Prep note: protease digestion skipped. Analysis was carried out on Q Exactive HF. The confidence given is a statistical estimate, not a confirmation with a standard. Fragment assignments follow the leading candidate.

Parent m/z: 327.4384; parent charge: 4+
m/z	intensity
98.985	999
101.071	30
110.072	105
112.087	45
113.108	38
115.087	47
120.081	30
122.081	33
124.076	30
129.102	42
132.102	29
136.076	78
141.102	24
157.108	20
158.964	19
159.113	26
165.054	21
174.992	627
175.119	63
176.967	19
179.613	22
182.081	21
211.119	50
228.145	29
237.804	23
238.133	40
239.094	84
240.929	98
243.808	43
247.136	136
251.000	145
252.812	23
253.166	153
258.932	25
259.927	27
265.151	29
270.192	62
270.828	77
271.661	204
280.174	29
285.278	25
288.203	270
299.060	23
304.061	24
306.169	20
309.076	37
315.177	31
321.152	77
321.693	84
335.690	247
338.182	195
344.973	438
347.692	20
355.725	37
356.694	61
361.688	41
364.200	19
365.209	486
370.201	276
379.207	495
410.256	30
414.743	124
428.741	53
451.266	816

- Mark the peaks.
  m/z 182.081: y1 +Y
m/z 338.182: y2 +R
m/z 451.266: y3 +L
m/z 228.145: b2 +AR
m/z 315.177: b3 +S
m/z 271.661: b5^2 +AR
m/z 335.690: b6^2 +Q
m/z 379.207: b7^2 +S
m/z 428.741: b8^2 +V
m/z 321.152: y2-NH3
m/z 211.119: b2-NH3
m/z 370.201: b7-H2O^2
m/z 101.071: Q immonium
m/z 112.087: R-NH3 immonium
m/z 136.076: Y immonium

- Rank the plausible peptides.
  ARSARQSVLRY
How sure: 99%
Next best: none close

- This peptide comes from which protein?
  Formin-like protein 3 (FMNL3, Q8IVF7), residues 193 to 203.

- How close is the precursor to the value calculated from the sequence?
  A theoretical m/z of 327.4389 puts the error at -1.6 ppm.